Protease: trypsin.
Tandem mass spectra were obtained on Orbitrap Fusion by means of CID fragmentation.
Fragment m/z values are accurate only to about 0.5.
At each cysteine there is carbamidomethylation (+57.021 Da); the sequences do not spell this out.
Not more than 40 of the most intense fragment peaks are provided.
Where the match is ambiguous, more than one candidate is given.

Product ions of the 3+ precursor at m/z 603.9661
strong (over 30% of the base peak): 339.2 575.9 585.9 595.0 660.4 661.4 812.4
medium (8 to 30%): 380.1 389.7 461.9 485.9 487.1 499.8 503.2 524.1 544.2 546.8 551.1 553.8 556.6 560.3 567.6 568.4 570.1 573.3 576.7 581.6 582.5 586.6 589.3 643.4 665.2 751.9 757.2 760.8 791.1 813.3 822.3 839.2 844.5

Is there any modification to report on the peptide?
No.

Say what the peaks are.
y(4) at 551.1 | y(5) +N at 665.2 | y(6) +F at 812.4 | y(9)^2+ +PLQ at 575.9 | y(13)^2+ at 791.1 | b(6) at 660.4 | b(7) +P at 757.2 | b(9)^2+ +LQ at 499.8 | b(10)^2+ +F at 573.3 | b(13)^2+ +NNF at 760.8 | b(14)^2+ +R at 839.2 | y(6) isotope at 813.3

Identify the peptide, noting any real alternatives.
TQELGMPLQFNNFRD
Est. probability: 99%

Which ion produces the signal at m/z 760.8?
The annotation at m/z 760.8 is b(13)^2+, which stands for the first 13 residues (TQELGMPLQFNNF), charge 2+.